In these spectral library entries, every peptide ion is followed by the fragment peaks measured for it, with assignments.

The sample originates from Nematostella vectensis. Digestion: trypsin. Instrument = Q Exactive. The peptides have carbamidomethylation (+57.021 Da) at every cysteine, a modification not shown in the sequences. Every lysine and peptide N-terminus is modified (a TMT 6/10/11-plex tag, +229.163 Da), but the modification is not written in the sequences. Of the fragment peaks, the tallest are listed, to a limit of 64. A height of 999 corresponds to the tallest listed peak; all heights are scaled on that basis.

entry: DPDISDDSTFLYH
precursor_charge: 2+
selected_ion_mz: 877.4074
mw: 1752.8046
mz: [110.071,120.080,136.075,138.054,140.047,153.065,156.076,166.060,168.065,171.076,175.118,175.156,188.159,203.065,213.086,230.169,231.060,233.163,248.180,249.122,261.158,273.133,273.211,284.102,300.081,301.128,318.092,319.139,345.196,376.274,379.199,387.113,432.222,459.275,470.151,485.220,494.225,537.740,557.275,570.254,579.255,629.788,643.254,670.358,714.467,757.389,844.400,872.415,987.443,1056.464,1074.475,1131.496,1139.497,1147.526,1157.511,1175.523,1276.582,1278.562,1294.596,1304.579,1322.590,1407.679,1435.673,1598.726]
height: [439,354,131,15,49,19,999,19,17,16,15,14,15,24,19,138,15,13,25,15,12,19,49,12,20,110,74,281,290,17,38,18,42,12,12,16,20,14,270,34,41,12,17,250,19,71,21,117,187,56,69,33,25,32,168,131,12,19,75,61,137,29,71,18]
ann: ["immonium H","immonium F","immonium Y",null,null,null,"y_1",null,null,null,null,null,null,"internal SD","internal PD","tag ion","internal DD","internal FL-CO",null,"internal TF","internal FL",null,null,null,"internal SDD-H2O","y_2-H2O","internal SDD","y_2","b_1",null,null,null,"y_3",null,null,null,null,null,"b_3",null,null,null,"internal PDISDD","b_4",null,"b_5",null,"b_6","b_7","b_8-H2O","b_8",null,null,"a_9","b_9-H2O","b_9",null,null,"a_10","b_10-H2O","b_10","a_11","b_11","b_12"]
Confidence: high, 98%

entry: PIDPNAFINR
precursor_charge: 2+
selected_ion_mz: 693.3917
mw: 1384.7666
mz: [101.071,102.055,104.053,110.071,112.087,116.070,120.081,136.075,140.047,158.092,158.135,175.118,176.159,188.159,212.102,229.166,230.169,248.180,272.134,283.139,288.202,289.161,343.253,376.275,383.717,402.213,402.245,412.311,416.248,419.236,430.207,440.305,473.328,474.265,483.347,487.305,504.332,543.291,549.312,555.332,579.310,620.349,632.429,647.378,657.335,710.353,717.361,727.451,766.426,809.469,814.418,824.393,831.444,837.463,946.466,956.536,984.531,1059.553,1097.616,1156.606,1210.616,1227.643,1228.639,1367.754]
height: [21,32,19,112,49,19,219,54,21,33,30,199,97,90,38,19,612,70,70,48,15,26,22,111,45,22,17,64,35,34,49,78,30,20,23,21,45,20,22,526,49,18,16,18,14,33,19,15,53,23,74,25,999,105,26,32,88,16,16,76,56,83,245,18]
ann: [null,null,null,null,"immonium R-NH3",null,"immonium F",null,null,"y_1-NH3",null,"y_1",null,null,"internal PN",null,"tag ion",null,"y_2-NH3","internal PNA",null,"y_2",null,null,null,null,"y_3","a_2",null,null,"internal PNAF","b_2",null,null,null,null,null,"internal PNAFI","y_4","b_3",null,"y_5",null,null,"internal PNAFIN",null,"y_6-NH3",null,"b_5","a_6","y_7-NH3",null,"y_7","b_6","y_8","a_7","b_7","y_9","b_8",null,null,null,null,null]
Confidence: high, 99%

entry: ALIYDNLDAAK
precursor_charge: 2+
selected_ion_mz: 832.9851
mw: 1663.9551
mz: [100.099,110.071,120.081,133.042,136.075,138.054,140.047,150.054,158.135,168.065,173.149,175.118,175.155,186.152,188.159,229.166,230.169,248.180,266.078,273.211,301.206,313.242,325.115,343.253,345.195,359.211,376.274,386.295,414.290,433.295,447.311,496.271,499.379,518.348,527.373,607.356,633.374,662.441,690.436,733.478,746.458,800.945,805.462,843.476,860.500,891.511,919.505,975.526,1004.594,1032.588,1120.582,1130.594,1138.590,1147.615,1218.652,1251.674,1289.688,1307.696,1320.728,1364.757,1435.797,1506.819,1507.834,1646.948]
height: [34,85,41,28,109,32,127,20,29,24,43,123,64,30,98,28,999,47,22,213,633,20,21,27,32,38,455,173,786,24,218,52,114,647,538,25,197,31,149,21,92,63,437,43,311,26,162,179,24,82,21,30,313,327,108,139,76,27,23,122,72,36,268,65]
ann: [null,null,null,null,"immonium Y",null,null,null,null,null,null,null,null,null,null,null,"tag ion",null,null,"a_1","b_1",null,null,null,null,null,"y_1","a_2","b_2",null,"y_2",null,"a_3","y_3","b_3",null,"y_4","a_4","b_4",null,"y_5",null,"b_5","y_6-NH3","y_6","a_6","b_6","y_7","a_7","b_7","y_8-H2O","b_8-NH3","y_8","b_8","b_9","y_9","b_10",null,null,"y_10",null,null,null,null]
Confidence: high, 99%